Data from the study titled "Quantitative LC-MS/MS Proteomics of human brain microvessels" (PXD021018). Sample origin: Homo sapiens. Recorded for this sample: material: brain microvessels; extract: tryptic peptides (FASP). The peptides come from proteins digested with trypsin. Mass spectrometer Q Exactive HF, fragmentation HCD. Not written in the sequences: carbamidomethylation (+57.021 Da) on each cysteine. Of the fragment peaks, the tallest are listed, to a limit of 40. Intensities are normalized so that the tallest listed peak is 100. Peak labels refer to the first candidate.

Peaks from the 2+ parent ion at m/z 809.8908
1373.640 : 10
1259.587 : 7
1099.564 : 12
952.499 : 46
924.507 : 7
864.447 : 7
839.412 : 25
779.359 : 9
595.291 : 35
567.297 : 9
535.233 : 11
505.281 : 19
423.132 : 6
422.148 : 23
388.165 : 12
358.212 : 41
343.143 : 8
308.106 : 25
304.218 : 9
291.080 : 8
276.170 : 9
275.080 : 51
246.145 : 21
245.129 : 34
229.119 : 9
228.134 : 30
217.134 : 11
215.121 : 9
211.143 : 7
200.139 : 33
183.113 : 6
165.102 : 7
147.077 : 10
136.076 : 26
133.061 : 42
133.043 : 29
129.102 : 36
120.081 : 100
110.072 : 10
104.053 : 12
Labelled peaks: 133.06 (y1) | 246.15 (y2) | 276.17 (b2) | 595.29 (b5) | 839.41 (b7) | 952.50 (b8) | 1099.56 (b9) | 1259.59 (b10) | 1373.64 (b11) | 228.13 (y2-H2O) | 229.12 (y2-NH3) | 567.30 (a5) | 924.51 (a8) | 358.21 (int(PFL)) | 388.17 (int(CNI)) | 422.15 (int(FCN)) | 505.28 (int(PFLF)) | 535.23 (int(LFCN)) | 779.36 (int(PFLFCN)) | 104.05 (imm(M)) | 120.08 (imm(F)) | 133.04 (imm(C(cam)))
Sequence: KFSTMPFLFCNIN (confidence 0.99)
Mods: only the fixed ones; Molecular formula: C75H111N17O19S2; Precursor error: -0.8 ppm; Share of listed intensity explained: 63%; Source protein: Collagen alpha-1(IV) chain (COL4A1, P02462); Location: 1496-1508; Protein's organism: Homo sapiens; Precursor neutral mass: 1617.767 Da; Specificity: one end was not made by the enzyme